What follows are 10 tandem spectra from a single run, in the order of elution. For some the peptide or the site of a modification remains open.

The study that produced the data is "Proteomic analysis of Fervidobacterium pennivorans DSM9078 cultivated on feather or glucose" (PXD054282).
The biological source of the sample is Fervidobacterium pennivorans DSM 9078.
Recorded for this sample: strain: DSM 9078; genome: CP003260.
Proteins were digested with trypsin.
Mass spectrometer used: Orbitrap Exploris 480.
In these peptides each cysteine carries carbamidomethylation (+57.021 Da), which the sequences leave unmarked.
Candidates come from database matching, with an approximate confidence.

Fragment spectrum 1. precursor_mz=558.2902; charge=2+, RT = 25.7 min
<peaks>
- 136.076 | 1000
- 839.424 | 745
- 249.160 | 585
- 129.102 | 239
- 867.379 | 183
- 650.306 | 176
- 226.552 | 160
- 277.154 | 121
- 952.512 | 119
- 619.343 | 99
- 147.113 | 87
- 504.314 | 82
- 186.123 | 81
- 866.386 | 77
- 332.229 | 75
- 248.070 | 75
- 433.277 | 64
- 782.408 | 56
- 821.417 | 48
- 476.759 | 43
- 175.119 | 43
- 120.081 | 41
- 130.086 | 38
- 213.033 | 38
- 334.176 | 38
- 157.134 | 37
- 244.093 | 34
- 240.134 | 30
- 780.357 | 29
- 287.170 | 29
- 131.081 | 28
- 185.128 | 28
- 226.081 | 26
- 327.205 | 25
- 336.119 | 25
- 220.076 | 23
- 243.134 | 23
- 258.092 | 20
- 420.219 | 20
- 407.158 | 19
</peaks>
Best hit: YLGYDATGKK
Confidence: 0.99
Not ruled out: none
Annotation: 136.076 = Imm-Y | 839.424 = y8 | 249.160 = a2 | 129.102 = y1-H2O | 277.154 = b2 | 952.512 = y9 | 619.343 = y6 | 147.113 = y1 | 504.314 = y5 | 186.123 = int GK | 332.229 = y3 | 433.277 = y4 | 782.408 = y7 | 821.417 = y8-H2O | 476.759 = y9^2 | 130.086 = y1-NH3 | 334.176 = b3 | 287.170 = int TGK | 336.119 = int GYD | 420.219 = y8^2 | 407.158 = int GYDA

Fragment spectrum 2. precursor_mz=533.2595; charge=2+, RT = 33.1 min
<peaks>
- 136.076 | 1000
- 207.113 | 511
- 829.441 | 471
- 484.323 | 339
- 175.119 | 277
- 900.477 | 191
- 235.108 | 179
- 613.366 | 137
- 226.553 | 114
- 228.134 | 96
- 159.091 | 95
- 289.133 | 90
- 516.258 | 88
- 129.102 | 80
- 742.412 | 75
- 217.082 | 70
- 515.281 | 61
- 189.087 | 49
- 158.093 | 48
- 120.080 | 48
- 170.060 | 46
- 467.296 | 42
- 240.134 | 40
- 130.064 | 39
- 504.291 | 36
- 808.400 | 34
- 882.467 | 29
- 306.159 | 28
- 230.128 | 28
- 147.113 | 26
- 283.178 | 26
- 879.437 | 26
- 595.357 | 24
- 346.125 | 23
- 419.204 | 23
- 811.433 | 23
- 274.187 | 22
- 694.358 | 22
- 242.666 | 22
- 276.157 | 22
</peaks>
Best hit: WANGAGFTNK
Confidence: 0.75
Not ruled out: none
Annotation: 159.091 = Imm-W | 129.102 = y1-H2O | 120.080 = Imm-F | 808.400 = y8 | 230.128 = a2 | 147.113 = y1 | 879.437 = y9 | 694.358 = y7

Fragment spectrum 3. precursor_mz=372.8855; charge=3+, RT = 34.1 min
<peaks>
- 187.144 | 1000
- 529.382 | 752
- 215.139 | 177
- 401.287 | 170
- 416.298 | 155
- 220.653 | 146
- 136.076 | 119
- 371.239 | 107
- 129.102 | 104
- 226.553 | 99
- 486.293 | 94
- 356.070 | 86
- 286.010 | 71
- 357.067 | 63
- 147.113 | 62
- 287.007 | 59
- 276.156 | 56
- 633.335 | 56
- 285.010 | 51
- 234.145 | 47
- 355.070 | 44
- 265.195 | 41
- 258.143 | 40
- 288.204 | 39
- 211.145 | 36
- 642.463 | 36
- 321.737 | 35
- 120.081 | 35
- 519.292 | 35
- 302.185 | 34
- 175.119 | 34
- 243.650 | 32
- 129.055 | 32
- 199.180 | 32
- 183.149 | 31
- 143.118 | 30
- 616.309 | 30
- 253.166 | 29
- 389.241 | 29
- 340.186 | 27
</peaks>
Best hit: IRTPYPLEK
Confidence: 0.90
Not ruled out: none
Annotation: 136.076 = Imm-Y | 371.239 = b3 | 129.102 = y1-H2O | 486.293 = y4 | 147.113 = y1 | 276.156 = y2 | 258.143 = y2-H2O | 243.650 = y4^2 | 253.166 = b2-NH3 | 389.241 = y3

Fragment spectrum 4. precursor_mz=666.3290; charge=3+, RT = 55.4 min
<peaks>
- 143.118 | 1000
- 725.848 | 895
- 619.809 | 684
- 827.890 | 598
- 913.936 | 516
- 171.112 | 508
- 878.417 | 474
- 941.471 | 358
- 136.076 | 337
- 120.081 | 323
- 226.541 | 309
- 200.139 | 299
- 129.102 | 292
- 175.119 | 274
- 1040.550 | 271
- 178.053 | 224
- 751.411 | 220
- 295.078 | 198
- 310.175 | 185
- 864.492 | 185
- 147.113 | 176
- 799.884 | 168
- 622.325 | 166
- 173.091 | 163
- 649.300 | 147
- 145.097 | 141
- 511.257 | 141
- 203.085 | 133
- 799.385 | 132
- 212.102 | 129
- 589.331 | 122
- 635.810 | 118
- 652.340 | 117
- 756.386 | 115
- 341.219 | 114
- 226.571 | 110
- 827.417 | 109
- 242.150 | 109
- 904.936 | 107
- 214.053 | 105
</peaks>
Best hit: GIATGFPDGTYRGDEAITR
Confidence: 0.90
Not ruled out: none
Annotation: 143.118 = a2 | 725.848 = y13^2 | 619.809 = y11^2 | 827.890 = y15^2 | 913.936 = y17^2 | 171.112 = b2 | 878.417 = y16^2 | 136.076 = Imm-Y | 120.081 = Imm-F | 175.119 = y1 | 799.884 = y14^2 M+1 | 173.091 = int AT | 145.097 = int AT-CO | 799.385 = y14^2 | 589.331 = y5 | 242.150 = b3 | 904.936 = y17-H2O^2

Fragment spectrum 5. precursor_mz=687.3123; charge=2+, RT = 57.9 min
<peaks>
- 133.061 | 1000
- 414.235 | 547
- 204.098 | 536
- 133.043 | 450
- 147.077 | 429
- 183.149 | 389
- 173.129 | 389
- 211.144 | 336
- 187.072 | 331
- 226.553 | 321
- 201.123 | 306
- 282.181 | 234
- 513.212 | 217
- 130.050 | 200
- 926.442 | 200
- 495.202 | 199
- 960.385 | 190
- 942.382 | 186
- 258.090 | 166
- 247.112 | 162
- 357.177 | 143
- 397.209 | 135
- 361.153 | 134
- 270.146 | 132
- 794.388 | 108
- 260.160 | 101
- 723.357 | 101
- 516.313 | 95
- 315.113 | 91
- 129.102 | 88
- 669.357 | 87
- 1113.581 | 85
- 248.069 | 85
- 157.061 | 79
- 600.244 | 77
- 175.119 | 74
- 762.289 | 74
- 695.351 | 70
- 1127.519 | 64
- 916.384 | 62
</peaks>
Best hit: ADVAMYYAKNNN
Confidence: 0.70
Not ruled out: none
Annotation: 133.061 = y1 | 187.072 = b2 | 357.177 = b4 | 1127.519 = b10

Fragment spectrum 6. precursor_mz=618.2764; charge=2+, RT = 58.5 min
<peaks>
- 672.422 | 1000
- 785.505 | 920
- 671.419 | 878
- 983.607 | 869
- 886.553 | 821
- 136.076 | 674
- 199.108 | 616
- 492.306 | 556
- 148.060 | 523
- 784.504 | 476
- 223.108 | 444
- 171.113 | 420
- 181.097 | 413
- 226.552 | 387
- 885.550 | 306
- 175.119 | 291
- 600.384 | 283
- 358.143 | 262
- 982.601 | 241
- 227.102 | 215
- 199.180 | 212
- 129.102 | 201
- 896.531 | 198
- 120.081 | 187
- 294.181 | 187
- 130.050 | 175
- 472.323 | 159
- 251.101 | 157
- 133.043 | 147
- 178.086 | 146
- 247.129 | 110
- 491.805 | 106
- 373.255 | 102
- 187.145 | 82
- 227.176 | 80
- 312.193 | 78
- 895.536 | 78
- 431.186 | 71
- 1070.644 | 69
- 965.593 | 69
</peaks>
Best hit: IIGDSVEDCVE
Confidence: 0.70
Not ruled out: none
Annotation: 148.060 = y1 | 199.180 = a2 | 130.050 = y1-H2O | 133.043 = Imm-C(cam) | 247.129 = y2 | 227.176 = b2

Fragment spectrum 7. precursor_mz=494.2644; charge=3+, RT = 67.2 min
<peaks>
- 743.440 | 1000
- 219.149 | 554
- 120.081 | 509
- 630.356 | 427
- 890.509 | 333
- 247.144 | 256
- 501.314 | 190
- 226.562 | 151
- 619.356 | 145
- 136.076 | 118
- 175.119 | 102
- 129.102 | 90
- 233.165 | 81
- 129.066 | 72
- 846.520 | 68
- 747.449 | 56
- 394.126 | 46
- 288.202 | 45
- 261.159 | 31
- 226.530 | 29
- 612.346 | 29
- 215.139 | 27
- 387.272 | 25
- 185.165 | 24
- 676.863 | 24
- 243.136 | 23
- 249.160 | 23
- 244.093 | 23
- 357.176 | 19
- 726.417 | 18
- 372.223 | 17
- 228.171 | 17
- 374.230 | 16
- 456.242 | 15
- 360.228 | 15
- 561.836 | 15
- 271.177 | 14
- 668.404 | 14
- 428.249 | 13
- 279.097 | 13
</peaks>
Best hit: GADDYIVKPFSIR
Confidence: 0.99
Not ruled out: none
Annotation: 120.081 = Imm-F | 619.356 = y5 | 136.076 = Imm-Y | 175.119 = y1 | 129.066 = b2 | 846.520 = y7 | 747.449 = y6 | 394.126 = int DDY | 288.202 = y2 | 676.863 = y11^2 | 244.093 = b3 | 374.230 = y6^2 | 561.836 = y9^2 | 271.177 = y2-NH3

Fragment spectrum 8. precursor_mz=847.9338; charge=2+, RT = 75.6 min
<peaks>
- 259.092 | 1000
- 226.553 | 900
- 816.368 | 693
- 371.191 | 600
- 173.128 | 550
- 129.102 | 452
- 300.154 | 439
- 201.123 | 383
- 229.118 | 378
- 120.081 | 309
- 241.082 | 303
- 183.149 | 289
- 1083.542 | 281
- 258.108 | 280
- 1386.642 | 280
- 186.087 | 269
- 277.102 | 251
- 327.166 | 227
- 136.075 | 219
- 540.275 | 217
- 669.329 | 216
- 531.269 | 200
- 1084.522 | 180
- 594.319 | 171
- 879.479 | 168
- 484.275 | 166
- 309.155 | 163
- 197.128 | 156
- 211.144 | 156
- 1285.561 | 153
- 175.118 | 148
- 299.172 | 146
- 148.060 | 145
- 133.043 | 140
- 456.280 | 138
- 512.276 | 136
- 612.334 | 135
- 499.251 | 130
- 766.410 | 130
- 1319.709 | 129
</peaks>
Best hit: LDAALQGPLPTQGGVEE
Confidence: 0.99
Not ruled out: none
Annotation: 259.092 = y2-H2O | 816.368 = y8 | 371.191 = b4 | 300.154 = b3 | 201.123 = a2 | 229.118 = b2 | 183.149 = int PL-CO | 1083.542 = y11 | 258.108 = int DAA | 186.087 = int QG | 277.102 = y2 | 327.166 = int PTQ | 540.275 = int PTQGGV | 594.319 = b6-H2O | 879.479 = b9 | 484.275 = b5 | 309.155 = int PTQ-H2O | 211.144 = int PL | 299.172 = int LQG | 148.060 = y1 | 456.280 = a5 | 612.334 = b6 | 766.410 = b8 | 1319.709 = b14

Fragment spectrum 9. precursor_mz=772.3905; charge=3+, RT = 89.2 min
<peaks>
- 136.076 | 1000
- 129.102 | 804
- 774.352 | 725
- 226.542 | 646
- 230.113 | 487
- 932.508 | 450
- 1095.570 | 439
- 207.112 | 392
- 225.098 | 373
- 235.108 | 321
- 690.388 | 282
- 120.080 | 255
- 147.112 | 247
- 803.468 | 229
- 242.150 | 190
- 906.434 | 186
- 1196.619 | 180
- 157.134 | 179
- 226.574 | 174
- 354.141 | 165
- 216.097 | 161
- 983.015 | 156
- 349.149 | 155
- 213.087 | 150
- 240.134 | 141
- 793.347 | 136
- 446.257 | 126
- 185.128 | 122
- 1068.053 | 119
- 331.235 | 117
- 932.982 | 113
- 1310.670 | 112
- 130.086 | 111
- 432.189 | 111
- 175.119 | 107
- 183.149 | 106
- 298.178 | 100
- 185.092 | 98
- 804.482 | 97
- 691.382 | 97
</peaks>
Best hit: SHENPDIIKLYEEFLEKPN
Confidence: 0.90
Not ruled out: none
Annotation: 136.076 = Imm-Y | 230.113 = y2 | 225.098 = b2 | 120.080 = Imm-F | 906.434 = b8 | 354.141 = b3 | 213.087 = y2-NH3 | 793.347 = b7 | 1310.670 = b11

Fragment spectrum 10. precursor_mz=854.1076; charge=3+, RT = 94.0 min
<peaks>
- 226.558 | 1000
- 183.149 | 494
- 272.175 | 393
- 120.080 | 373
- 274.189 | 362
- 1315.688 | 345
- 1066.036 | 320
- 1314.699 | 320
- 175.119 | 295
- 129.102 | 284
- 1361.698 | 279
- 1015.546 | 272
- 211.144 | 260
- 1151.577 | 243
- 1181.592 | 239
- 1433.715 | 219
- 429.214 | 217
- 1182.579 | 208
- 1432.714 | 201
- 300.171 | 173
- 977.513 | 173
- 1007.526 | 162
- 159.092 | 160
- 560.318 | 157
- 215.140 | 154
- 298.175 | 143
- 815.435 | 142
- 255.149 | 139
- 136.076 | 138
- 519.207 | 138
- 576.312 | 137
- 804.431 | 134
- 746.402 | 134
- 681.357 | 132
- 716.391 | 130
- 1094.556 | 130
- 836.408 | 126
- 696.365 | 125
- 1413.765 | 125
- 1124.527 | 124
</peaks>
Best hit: WLEIM[+15.9949]EINTVGELNEVIAKGER via the M+1 peak
Confidence: 0.70
Not ruled out: WLEIM[+15.9949]EIN[+0.9840]TVGELNEVIAKGER 0.15
The extra dalton could be deamidation or an isotope peak.
Annotation (top candidate): 272.175 = a2 | 1314.699 = y12 | 175.119 = y1 | 1015.546 = y9 | 429.214 = b3 | 300.171 = b2 | 159.092 = Imm-W | 560.318 = y5 | 1413.765 = y13